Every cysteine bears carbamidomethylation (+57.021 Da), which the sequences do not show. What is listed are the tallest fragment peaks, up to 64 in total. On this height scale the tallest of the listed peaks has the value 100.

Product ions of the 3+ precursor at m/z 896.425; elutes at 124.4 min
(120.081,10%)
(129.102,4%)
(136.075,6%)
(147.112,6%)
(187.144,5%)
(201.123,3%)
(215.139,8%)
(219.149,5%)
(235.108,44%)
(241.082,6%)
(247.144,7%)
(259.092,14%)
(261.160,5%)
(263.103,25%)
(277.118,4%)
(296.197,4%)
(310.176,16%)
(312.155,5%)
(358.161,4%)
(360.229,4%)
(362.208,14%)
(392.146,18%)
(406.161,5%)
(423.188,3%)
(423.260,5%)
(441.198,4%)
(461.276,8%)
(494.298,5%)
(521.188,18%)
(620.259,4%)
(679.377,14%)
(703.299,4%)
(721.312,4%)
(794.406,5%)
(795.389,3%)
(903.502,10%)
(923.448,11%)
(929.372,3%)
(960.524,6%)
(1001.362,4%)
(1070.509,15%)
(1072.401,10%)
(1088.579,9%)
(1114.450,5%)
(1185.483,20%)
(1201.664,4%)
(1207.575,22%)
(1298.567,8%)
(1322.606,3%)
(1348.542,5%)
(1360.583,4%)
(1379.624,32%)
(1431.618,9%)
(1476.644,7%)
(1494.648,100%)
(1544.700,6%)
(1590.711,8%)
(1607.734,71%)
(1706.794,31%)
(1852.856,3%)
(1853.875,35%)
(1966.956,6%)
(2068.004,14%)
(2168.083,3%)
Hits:
  DFEEVTLFVIN[+0.9840]GDHFEDGQALYK (very high, 98%)
Calculated mass: 2686.2439 Da | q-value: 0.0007 | Measured neutral mass: 2686.253 Da | Stretches of unproven order: D1-F2, G18-Q19
Annotation:
(120.081,10%) imm F
(129.102,4%) y1-H2O
(136.075,6%) imm Y
(147.112,6%) y1
(187.144,5%) internal-TL-CO
(201.123,3%) internal-VT
(215.139,8%) internal-TL
(219.149,5%) internal-FV-CO
(235.108,44%) a2
(241.082,6%) internal-EE-H2O
(247.144,7%) internal-FV
(259.092,14%) internal-EE
(261.160,5%) internal-LF
(263.103,25%) b2
(277.118,4%) internal-FE
(296.197,4%) ?
(310.176,16%) y2
(312.155,5%) ?
(358.161,4%) internal-EEV
(360.229,4%) internal-LFV
(362.208,14%) internal-TLF
(392.146,18%) b3
(406.161,5%) internal-FEE
(423.188,3%) ?
(423.260,5%) y3
(441.198,4%) ?
(461.276,8%) internal-VTLF
(494.298,5%) y4
(521.188,18%) b4
(620.259,4%) b5
(679.377,14%) y6
(703.299,4%) b6-H2O
(721.312,4%) ?
(794.406,5%) y7
(795.389,3%) ?
(903.502,10%) ?
(923.448,11%) y8
(929.372,3%) ?
(960.524,6%) ?
(1001.362,4%) ?
(1070.509,15%) y9
(1072.401,10%) ?
(1088.579,9%) ?
(1114.450,5%) ?
(1185.483,20%) ?
(1201.664,4%) ?
(1207.575,22%) y10
(1298.567,8%) ?
(1322.606,3%) y11
(1348.542,5%) ?
(1360.583,4%) ?
(1379.624,32%) y12
(1431.618,9%) ?
(1476.644,7%) y13-H2O
(1494.648,100%) y13
(1544.700,6%) ?
(1590.711,8%) y14-NH3
(1607.734,71%) y14
(1706.794,31%) y15
(1852.856,3%) ?
(1853.875,35%) y16
(1966.956,6%) y17
(2068.004,14%) y18
(2168.083,3%) ?

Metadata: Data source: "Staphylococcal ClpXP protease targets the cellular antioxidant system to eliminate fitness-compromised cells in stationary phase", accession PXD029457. The sample was taken from Staphylococcus aureus. The study asks how Staphylococcus aureus maintains population fitness in stationary phase after growth with excess glucose, proposing that acetate-induced protein damage triggers ClpXP-dependent cell death by degrading antioxidant capacity. Proteomes of a clpP mutant and wild type were compared in stationary phase, with three biological replicates per group. enzyme=trypsin. These spectra were measured on Orbitrap Fusion Lumos.